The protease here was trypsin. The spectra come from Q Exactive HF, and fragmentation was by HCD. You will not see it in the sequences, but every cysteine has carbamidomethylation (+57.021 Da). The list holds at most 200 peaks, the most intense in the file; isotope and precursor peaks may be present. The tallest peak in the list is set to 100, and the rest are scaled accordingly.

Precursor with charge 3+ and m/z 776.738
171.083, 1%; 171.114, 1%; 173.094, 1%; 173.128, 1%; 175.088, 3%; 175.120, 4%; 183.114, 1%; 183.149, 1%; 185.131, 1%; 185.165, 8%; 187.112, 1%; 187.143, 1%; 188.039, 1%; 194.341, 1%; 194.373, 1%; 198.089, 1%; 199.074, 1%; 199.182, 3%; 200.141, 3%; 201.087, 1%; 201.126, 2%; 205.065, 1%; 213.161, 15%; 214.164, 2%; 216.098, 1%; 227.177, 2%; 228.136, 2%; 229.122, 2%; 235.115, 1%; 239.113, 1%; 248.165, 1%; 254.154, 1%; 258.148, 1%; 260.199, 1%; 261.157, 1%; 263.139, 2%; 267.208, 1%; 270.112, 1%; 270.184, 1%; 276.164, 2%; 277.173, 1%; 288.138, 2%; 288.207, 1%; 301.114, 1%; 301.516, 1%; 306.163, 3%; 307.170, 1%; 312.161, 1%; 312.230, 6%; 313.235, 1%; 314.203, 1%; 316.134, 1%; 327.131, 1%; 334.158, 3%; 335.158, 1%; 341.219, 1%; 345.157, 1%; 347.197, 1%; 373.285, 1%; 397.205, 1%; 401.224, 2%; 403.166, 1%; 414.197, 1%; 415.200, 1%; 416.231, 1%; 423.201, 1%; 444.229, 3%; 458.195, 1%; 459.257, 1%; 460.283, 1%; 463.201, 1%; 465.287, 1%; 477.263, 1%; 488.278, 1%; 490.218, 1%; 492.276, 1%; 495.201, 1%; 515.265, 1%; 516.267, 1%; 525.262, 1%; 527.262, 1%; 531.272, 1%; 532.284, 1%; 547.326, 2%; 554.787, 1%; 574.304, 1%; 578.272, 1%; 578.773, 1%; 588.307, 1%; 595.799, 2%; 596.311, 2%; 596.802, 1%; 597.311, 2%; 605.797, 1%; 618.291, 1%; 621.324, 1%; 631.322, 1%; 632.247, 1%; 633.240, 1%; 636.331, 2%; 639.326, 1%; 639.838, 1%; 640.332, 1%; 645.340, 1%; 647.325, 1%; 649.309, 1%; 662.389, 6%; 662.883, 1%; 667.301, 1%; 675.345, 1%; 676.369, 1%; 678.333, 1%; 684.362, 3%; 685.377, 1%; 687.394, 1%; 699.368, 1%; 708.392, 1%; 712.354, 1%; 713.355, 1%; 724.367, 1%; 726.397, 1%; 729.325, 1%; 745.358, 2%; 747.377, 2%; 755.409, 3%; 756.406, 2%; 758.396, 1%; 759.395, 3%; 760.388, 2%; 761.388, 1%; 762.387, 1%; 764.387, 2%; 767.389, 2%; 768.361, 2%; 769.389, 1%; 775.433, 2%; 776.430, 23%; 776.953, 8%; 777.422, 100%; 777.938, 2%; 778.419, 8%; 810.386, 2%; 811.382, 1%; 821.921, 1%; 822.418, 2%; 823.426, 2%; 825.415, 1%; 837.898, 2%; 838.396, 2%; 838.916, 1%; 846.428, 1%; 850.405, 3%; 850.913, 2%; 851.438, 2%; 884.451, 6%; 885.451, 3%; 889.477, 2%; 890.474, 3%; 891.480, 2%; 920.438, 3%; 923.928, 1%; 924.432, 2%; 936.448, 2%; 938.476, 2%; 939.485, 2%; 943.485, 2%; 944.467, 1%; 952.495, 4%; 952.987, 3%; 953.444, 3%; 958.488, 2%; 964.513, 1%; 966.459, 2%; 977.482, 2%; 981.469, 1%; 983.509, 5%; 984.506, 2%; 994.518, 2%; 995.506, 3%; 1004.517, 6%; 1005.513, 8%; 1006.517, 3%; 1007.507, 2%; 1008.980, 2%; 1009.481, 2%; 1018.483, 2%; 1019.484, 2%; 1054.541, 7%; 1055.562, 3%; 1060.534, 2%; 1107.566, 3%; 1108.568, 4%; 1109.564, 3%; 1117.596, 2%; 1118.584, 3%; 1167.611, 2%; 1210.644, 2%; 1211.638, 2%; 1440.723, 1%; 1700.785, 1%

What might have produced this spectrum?
VLVIGM[Oxidation]GN[Deamidated]SGTDIAVEASHLAEK
P(correct): 0.98

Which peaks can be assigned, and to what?
185.17: a(2)
213.16: b(2)
214.16: b(2)+i
258.15: y(2)-H2O
312.23: b(3)
313.24: b(3)+i
347.20: y(3)
460.28: y(4)
684.36: y(6)
712.35: y(14)-NH3(2+)
755.41: y(7)
756.41: y(7)+i
764.39: y(15)(2+)
850.41: y(17)(2+)
850.91: y(17)(2+)+i
884.45: y(8)
885.45: y(8)+i
923.93: y(18)(2+)
924.43: y(18)(2+)+i
983.51: y(9)
984.51: y(9)+i
1008.98: y(20)(2+)
1009.48: y(20)(2+)+i
1054.54: y(10)
1440.72: y(14)

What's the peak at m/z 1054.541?
The annotation at m/z 1054.541 is y(10), which stands for the last 10 residues (AVEASHLAEK), charge 1+.

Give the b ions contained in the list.
b2 and b3.